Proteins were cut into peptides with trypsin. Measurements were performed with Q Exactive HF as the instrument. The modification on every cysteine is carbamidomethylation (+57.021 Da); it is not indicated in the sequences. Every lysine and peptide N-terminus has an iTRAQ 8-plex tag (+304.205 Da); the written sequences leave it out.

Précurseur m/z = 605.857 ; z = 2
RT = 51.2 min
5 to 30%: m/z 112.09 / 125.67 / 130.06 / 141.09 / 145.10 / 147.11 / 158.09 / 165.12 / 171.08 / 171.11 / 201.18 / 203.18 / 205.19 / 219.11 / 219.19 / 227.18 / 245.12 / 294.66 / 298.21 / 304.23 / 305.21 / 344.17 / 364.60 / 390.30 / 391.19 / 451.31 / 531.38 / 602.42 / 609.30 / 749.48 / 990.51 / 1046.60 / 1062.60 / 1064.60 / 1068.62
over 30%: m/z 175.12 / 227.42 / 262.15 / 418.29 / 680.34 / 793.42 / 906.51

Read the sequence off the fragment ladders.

From precursor m/z 605.857 and charge 2+, the neutral mass comes to 1209.699 Da.

The y ions, taken from the C-terminus, build up from water plus a proton (19.018):
y1 175.12: +156.10 = R
y2 262.15: +87.03 = S
y3 391.19: +129.04 = E
y5 609.30: +218.11 = a gap that could be A + F
y6 680.34: +71.04 = A
y7 793.42: +113.08 = L/I
Subtracting the last y ion from MH+: 417.29 = L/I with the terminal +304.21

b-ion series, N-terminus onward, starting at 1.007 (a proton):
b1 418.29: +417.28 = L/I with the terminal +304.21
b2 531.38: +113.09 = L/I
b3 602.42: +71.04 = A
b4 749.48: +147.06 = F

Across the two ladders, b 749.48 to the complement of y 391.19: 71.04 = A

The assignment is LLAFAESR, and calculation gives its mass as 1209.702 Da. The ladders do not distinguish L from I.

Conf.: 0.99
Marked peaks: 175.12 (y1), 262.15 (y2), 391.19 (y3), 609.30 (y5), 680.34 (y6), 793.42 (y7), 418.29 (b1), 531.38 (b2), 602.42 (b3), 749.48 (b4), 158.09 (y1-NH3), 245.12 (y2-NH3), 390.30 (a1), 219.11 (int AF), 112.09 (imm. R-NH3)